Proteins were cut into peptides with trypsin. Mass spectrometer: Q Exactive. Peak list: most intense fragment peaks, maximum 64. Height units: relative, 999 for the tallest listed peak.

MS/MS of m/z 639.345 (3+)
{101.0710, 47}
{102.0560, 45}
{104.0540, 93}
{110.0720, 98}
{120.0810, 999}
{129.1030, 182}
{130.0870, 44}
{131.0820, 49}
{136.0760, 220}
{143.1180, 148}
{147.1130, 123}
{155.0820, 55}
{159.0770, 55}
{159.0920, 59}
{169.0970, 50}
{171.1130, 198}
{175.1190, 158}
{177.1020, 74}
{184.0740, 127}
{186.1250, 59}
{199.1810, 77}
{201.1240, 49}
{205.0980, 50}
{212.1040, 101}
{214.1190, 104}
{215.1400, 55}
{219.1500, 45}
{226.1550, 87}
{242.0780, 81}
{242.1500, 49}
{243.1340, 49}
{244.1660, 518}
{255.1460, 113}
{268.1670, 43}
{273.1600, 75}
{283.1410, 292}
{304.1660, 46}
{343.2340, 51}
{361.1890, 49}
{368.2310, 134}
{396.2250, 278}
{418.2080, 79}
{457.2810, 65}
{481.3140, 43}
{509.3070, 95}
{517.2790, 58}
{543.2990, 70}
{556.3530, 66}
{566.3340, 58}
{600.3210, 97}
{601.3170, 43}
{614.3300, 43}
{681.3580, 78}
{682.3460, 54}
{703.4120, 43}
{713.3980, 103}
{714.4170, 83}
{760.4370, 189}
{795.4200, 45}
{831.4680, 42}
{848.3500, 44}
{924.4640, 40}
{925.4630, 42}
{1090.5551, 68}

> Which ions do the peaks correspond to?
m/z 147.1130: y1
m/z 244.1660: y2
m/z 343.2340: y3
m/z 457.2810: y4
m/z 556.3530: y5
m/z 703.4120: y6
m/z 760.4370: y7
m/z 831.4680: y8
m/z 1090.5551: y11
m/z 171.1130: b2
m/z 600.3210: b7
m/z 713.3980: b8
m/z 129.1030: y1-H2O
m/z 130.0870: y1-NH3
m/z 226.1550: y2-H2O
m/z 143.1180: a2
m/z 131.0820: internal SA-CO
m/z 155.0820: internal PG
m/z 159.0770: internal SA
m/z 177.1020: internal GF-CO
m/z 186.1250: internal VN-CO
m/z 205.0980: internal GF
m/z 212.1040: internal PGG
m/z 214.1190: internal VN
m/z 242.1500: internal GAL
m/z 283.1410: internal PGGA
m/z 304.1660: internal GFV
m/z 361.1890: internal FVN
m/z 396.2250: internal PGGAL
m/z 418.2080: internal GFVN
m/z 509.3070: internal PGGALI
m/z 120.0810: imm. F

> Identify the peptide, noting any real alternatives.
VAFPGGALIGDSAGFVNVPK 99%

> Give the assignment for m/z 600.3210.
Peak m/z 600.3210 -> b7: the first 7 residues (VAFPGGA), charge 1+.